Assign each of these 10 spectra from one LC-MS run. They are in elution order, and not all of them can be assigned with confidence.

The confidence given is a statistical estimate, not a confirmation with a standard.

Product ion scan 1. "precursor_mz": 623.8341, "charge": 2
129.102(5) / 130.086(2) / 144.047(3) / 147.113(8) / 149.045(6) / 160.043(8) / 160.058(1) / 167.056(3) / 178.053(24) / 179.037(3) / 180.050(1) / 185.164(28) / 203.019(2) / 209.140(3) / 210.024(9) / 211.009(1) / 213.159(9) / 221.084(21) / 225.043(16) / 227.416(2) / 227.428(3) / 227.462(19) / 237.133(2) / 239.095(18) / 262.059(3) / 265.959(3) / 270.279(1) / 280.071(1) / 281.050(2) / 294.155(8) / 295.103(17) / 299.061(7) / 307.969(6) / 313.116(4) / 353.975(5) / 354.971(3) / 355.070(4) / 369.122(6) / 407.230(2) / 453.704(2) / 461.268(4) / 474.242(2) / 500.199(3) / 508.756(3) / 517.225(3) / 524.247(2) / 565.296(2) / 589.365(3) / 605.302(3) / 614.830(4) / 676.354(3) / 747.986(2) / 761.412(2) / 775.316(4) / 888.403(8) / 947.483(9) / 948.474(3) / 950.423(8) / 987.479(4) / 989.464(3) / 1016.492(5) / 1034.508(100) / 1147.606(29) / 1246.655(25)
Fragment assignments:
129.102 y1-H2O+
130.086 y1-NH3+
147.113 y1+
185.164 a2+
213.159 b2+
461.268 y4+
474.242 y8++
508.756 y9-H2O++
517.225 int. ED[+57.0215]KS
565.296 y10-H2O++
589.365 y5+
614.830 p-H2O++
761.412 y6+
947.483 y8+
987.479 b9+
1016.492 y9-H2O+
1034.508 y9+
1147.606 y10+
1246.655 p+
Ranking: {"VLSGED[+57.0215]KSNIK": "medium"}

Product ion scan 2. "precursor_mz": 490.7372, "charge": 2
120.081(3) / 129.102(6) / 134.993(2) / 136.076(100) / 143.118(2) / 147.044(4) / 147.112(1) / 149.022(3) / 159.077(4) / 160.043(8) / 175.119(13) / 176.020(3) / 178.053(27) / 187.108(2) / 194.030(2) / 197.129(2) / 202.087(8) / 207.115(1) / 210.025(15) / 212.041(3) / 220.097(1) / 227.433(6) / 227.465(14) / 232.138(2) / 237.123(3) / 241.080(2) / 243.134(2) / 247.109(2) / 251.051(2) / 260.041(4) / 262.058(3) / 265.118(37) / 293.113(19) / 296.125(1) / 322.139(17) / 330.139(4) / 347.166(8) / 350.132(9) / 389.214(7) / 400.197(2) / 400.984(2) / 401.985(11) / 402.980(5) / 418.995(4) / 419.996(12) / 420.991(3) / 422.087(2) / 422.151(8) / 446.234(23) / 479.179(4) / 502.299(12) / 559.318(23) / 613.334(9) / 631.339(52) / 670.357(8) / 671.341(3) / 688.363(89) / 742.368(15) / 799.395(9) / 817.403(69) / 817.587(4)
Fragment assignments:
136.076 imm(Y)
175.119 y1+
243.134 int. EI
265.118 a2+
293.113 b2+
330.139 y2-NH3+
347.166 y2+
400.197 y6-H2O++
422.151 b3+
446.234 y3+
559.318 y4+
670.357 y5-H2O+
671.341 y5-NH3+
688.363 y5+
799.395 y6-H2O+
817.403 y6+
Ranking: {"YEEIVD[+57.0215]R": "medium"}

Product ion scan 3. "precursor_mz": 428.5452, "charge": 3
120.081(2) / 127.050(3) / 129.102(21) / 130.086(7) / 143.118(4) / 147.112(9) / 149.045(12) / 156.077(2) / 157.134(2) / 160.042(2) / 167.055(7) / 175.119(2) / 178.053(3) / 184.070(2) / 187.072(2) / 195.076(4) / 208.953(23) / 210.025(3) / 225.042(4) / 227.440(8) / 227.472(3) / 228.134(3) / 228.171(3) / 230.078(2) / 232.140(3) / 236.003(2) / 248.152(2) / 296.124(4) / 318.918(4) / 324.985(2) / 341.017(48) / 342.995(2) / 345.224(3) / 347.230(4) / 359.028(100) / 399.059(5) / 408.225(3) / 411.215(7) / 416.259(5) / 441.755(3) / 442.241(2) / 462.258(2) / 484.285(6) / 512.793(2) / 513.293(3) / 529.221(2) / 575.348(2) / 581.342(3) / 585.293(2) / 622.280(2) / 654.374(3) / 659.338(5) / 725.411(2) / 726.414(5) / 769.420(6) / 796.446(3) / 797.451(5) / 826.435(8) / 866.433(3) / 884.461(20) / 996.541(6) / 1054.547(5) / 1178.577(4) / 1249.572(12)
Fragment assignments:
129.102 y1-H2O+
130.086 y1-NH3+
147.112 y1+
230.078 b2+
347.230 y3+
462.258 y4+
575.348 y5+
585.293 y10++
826.435 y7+
1054.547 y9+
Ranking: {"NDDLNHLDSLK": "fairly high"}
Formula: C53H86N16O21 | Matched intensity: 14% | Bond coverage: 7 of 10 | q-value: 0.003 | Specificity: one end was not made by the enzyme

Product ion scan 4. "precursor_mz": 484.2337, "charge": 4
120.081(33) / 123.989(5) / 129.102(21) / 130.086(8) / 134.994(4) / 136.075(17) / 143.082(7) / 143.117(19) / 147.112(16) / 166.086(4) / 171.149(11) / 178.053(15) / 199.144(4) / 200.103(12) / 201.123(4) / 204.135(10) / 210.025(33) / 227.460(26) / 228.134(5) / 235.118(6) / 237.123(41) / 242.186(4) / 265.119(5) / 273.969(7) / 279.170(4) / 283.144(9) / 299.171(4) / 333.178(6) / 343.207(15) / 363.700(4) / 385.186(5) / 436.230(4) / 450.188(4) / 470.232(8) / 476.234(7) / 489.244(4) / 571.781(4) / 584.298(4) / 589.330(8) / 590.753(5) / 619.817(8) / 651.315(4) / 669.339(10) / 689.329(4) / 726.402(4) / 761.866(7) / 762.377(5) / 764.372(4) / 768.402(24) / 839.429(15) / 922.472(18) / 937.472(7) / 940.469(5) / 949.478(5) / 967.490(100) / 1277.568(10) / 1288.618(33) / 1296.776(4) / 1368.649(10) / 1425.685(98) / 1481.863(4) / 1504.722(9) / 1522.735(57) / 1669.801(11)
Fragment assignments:
120.081 imm(F)
136.075 imm(Y)
204.135 y2+
237.123 a2+
265.119 b2+
299.171 int. AQV
589.330 y6+
761.866 y14++
1288.618 y12+
1425.685 y13+
1504.722 y14-H2O+
1522.735 y14+
1669.801 y15+
Ranking: {"TYFPHFDVSH[+57.0215]GSAQVKG": "very low", "TYFPHFD[+57.0215]VSHGSAQVKG": "very low", "TYFPH[+57.0215]FDVSHGSAQVKG": "very low"}

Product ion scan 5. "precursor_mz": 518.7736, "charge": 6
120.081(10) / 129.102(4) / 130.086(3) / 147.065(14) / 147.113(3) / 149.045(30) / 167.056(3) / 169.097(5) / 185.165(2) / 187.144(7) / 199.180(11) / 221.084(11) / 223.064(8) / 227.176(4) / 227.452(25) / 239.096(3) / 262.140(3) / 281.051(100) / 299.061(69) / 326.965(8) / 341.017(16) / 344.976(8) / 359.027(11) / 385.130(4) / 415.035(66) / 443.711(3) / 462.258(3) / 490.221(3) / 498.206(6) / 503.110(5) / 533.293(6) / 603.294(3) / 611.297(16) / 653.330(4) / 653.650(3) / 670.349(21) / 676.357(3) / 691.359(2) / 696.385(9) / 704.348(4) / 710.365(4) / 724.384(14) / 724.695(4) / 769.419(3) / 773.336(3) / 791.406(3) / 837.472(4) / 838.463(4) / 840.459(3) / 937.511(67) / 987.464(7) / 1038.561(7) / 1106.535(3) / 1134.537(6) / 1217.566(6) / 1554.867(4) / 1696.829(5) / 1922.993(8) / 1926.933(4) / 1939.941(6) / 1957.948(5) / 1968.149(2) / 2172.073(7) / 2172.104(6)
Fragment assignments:
120.081 imm(F)
129.102 y1-H2O+
130.086 y1-NH3+
147.113 y1+
199.180 a2+
227.176 b2+
262.140 y2+
385.130 int. SHC[+57.0215]
462.258 y4+
533.293 y5+
611.297 b5+
653.330 y18+++
670.349 y6+
696.385 a6+
724.384 b6+
724.695 y20+++
769.419 y7+
837.472 b7+
840.459 y8+
937.511 y9+
1038.561 y10+
1922.993 b17+
1939.941 y18-H2O+
1957.948 y18+
2172.073 y20+
Ranking: {"LLSHC[+57.0215]LLVTLASH[+57.0215]HPADFTPAVHASLDK": "very low", "LLSHC[+57.0215]LLVTLASHH[+57.0215]PADFTPAVHASLDK": "very low", "LLSHC[+57.0215]LLVTLASHHPAD[+57.0215]FTPAVHASLDK": "very low"}

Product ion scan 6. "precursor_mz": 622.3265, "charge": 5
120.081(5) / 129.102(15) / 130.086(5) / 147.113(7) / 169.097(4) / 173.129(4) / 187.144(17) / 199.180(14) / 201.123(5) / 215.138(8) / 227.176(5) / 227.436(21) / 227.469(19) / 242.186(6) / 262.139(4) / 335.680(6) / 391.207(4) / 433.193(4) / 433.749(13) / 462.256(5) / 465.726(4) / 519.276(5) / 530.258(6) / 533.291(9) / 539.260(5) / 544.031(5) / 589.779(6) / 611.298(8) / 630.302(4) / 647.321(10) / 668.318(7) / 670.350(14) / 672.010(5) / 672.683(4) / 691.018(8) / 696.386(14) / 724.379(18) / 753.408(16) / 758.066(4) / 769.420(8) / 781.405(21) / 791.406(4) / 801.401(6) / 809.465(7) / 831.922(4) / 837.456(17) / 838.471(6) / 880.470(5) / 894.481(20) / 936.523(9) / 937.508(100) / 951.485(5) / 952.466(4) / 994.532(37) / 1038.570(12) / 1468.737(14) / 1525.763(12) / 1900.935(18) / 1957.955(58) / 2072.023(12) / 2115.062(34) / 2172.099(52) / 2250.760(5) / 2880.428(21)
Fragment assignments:
120.081 imm(F)
129.102 y1-H2O+
130.086 y1-NH3+
147.113 y1+
169.097 int. PA
173.129 int. LS-CO
187.144 int. TL-CO
199.180 a2+
201.123 int. LS
215.138 int. TL
227.176 b2+
262.139 y2+
335.680 y6++
462.256 y4+
533.291 y5+
611.298 b5+
670.350 y6+
691.018 y19+++
696.386 a6+
724.379 b6+
769.420 y7+
809.465 a7+
831.922 y15++
837.456 b7+
936.523 b8+
937.508 y9+
1038.570 y10+
1468.737 y14+
1957.955 y18+
2172.099 y20+
Ranking: {"LLSHC[+57.0215]LLVTLASHH[+57.0215]PADFTPAVHASLDK": "very low", "LLSHC[+57.0215]LLVTLASHHPAD[+57.0215]FTPAVHASLDK": "very low", "LLSH[+57.0215]C[+57.0215]LLVTLASHHPADFTPAVHASLDK": "very low", "LLSHC[+57.0215]LLVTLASH[+57.0215]HPADFTPAVHASLDK": "very low"}

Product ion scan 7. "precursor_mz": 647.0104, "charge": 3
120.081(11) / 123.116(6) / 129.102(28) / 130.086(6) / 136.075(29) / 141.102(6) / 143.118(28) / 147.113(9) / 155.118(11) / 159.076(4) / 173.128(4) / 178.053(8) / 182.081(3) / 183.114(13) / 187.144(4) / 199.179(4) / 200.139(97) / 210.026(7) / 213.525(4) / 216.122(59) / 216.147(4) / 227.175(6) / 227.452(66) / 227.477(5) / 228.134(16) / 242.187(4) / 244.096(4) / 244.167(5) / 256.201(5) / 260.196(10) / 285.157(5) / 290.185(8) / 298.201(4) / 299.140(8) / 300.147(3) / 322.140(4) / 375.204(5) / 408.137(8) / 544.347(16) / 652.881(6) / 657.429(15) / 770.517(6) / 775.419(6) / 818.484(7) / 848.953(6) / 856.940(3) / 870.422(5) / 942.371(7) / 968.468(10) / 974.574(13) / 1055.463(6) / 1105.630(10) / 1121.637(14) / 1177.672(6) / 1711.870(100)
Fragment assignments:
129.102 y1-H2O+
130.086 y1-NH3+
136.075 imm(Y)
147.113 y1+
187.144 y3++
199.179 int. II-CO
200.139 a2+
227.175 int. II
228.134 b2+
242.187 y2-H2O+
244.167 y4++
260.196 y2+
285.157 int. IGN
544.347 y5+
652.881 y11++
657.429 y6+
770.517 y7+
1105.630 y9+
1711.870 y14+
Ranking: {"NIYEDAKYD[+57.0215]IIGNILK": "medium"}

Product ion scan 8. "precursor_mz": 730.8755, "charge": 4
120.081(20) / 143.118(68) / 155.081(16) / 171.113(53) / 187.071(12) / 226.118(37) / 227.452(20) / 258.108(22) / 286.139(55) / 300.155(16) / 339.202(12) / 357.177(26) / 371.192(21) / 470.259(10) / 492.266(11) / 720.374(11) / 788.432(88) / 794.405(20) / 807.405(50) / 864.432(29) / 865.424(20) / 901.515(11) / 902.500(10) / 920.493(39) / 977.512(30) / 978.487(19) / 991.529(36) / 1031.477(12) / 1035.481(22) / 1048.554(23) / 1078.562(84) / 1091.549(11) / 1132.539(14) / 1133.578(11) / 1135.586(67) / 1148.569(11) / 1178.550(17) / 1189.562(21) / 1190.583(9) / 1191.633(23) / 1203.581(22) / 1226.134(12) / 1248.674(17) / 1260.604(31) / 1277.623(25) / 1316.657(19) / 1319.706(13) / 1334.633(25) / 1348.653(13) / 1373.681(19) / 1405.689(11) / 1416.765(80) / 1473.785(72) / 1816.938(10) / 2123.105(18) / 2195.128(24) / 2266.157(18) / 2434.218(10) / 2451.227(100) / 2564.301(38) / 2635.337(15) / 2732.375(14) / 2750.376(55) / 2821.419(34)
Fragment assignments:
143.118 a2+
155.081 int. PG
171.113 b2+
187.071 int. AD
226.118 int. PGA
258.108 int. ADA
286.139 b3+
300.155 int. DAL
339.202 int. LPGA
357.177 b4+
371.192 int. ADAL
470.259 b5+
492.266 y4+
720.374 y6+
807.405 y7+
865.424 b18++
920.493 y8+
991.529 y9+
1031.477 b11-NH3+
1048.554 b22-H2O++
1078.562 y10+
1133.578 y22++
1190.583 y23++
1191.633 y11+
1226.134 y24++
1319.706 y13+
1416.765 y14+
2195.128 y21+
2266.157 y22+
2434.218 y24-NH3+
2451.227 y24+
2564.301 y25+
2635.337 y26+
2732.375 y27-H2O+
2750.376 y27+
2821.419 y28+
Ranking: {"VADALANAAGH[+57.0215]LDDLPGALSALSDLHAHK": "very low", "VADALANAAGHLD[+57.0215]DLPGALSALSDLHAHK": "very low", "VADALANAAGHLDD[+57.0215]LPGALSALSDLHAHK": "very low"}

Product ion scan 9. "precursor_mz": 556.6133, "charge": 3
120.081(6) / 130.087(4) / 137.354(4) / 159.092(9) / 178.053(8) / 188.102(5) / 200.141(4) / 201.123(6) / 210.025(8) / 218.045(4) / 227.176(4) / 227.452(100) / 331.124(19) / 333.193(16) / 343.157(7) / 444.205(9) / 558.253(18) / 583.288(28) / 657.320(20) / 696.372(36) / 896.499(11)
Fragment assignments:
130.087 y1-NH3+
159.092 imm(W)
188.102 a2+
201.123 int. SI
227.176 int. II
331.124 b3+
333.193 y2+
444.205 b4+
558.253 b5+
583.288 y4+
657.320 b6+
696.372 y5+
896.499 y7+
Ranking: {"[+57.0215]-SADLNVDSIISYWK": "medium", "SAD[+57.0215]LNVDSIISYWK": "very low"}

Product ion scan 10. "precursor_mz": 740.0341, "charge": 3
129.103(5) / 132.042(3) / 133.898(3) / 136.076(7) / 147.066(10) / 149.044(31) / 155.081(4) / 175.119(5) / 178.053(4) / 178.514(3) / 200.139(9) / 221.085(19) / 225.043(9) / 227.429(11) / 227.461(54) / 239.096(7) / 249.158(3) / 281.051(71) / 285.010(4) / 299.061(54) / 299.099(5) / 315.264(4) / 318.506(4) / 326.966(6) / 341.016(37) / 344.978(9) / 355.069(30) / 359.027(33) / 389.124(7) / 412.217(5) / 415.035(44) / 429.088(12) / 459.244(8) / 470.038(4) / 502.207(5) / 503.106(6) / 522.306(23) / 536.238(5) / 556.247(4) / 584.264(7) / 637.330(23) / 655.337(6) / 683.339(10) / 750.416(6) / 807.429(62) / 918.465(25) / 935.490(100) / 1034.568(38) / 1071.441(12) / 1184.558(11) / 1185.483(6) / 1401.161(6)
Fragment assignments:
175.119 y1+
299.099 b4-H2O+
389.124 int. C[+57.0215]NN
459.244 y8-H2O++
502.207 int. C[+57.0215]NNL
522.306 y4+
584.264 b7+
637.330 y5+
655.337 a8+
683.339 b8+
750.416 y6+
807.429 y7+
918.465 y8-NH3+
935.490 y8+
1034.568 y9+
1071.441 b11+
1184.558 b12+
Ranking: {"GDSGGPLVC[+57.0215]NNLVQGIDSFIR": "high"}
Formula: C94H152N28O32S | Matched intensity: 40% | Bond coverage: 10 of 20 | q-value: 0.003 | Specificity: one end was not made by the enzyme

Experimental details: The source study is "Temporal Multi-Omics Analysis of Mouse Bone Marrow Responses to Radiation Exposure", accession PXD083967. The sample was taken from Mus musculus. Mouse bone marrow was collected at 1, 6 and 24 hours after whole-body X-ray irradiation and compared with non-irradiated mice. The study integrates proteomics, metabolomics and transcriptomics to follow the time-dependent radiation response. Bone marrow lysed by sonication in urea/Tris/Rapigest, trypsin digested; LC-MS/MS on Vanquish Neo UHPLC with Orbitrap Exploris 240. Recorded for this sample: strain: C57BL/6; material: bone marrow; method: proteomics LC-MS/MS, Orbitrap Exploris 240. The protease here was trypsin.